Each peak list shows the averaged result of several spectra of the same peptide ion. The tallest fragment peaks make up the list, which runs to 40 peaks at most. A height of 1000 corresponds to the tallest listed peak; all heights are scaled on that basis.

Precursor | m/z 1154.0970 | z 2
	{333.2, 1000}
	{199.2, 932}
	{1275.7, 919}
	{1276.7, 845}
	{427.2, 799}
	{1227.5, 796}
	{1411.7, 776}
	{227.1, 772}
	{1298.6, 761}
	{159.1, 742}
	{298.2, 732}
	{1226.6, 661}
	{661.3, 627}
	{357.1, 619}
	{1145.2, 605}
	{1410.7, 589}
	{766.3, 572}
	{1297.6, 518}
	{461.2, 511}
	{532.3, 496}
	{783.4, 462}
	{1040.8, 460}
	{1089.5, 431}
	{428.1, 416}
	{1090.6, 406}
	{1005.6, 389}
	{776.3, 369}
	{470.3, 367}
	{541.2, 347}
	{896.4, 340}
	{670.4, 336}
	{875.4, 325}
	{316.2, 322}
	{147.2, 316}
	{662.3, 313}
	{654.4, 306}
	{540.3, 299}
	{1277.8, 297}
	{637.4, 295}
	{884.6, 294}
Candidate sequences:
  LIAELN[+0.9840]EILAHDVVDEAGAWK (99%)
Modifications: deamidation on N6 | Formula: C104H163N25O34 | Calculated monoisotopic mass: 2306.1794 Da | Intensity explained: 56% | Order not fixed by the main ion series: N6-I8, D12-V13, G18-A19
Labelled peaks:
333.2 → y(2)
199.2 → a(2)
427.2 → b(4)
227.1 → b(2)
159.1 → imm. W
298.2 → b(3)
1226.6 → y(11)
661.3 → y(6)
1145.2 → p-H2O 2+
1410.7 → y(13)
1297.6 → y(12)
461.2 → y(4)
532.3 → y(5)
1089.5 → y(10)
1005.6 → y(18) 2+
776.3 → y(7)
875.4 → y(8)
147.2 → y(1)
662.3 → y(6) isotope
540.3 → b(5)
637.4 → b(6)-H2O
884.6 → y(16) 2+

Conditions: The biological source of the sample is Zea mays. Tandem mass spectra were obtained by HCD. Expect fragment mass errors of up to 0.5 m/z.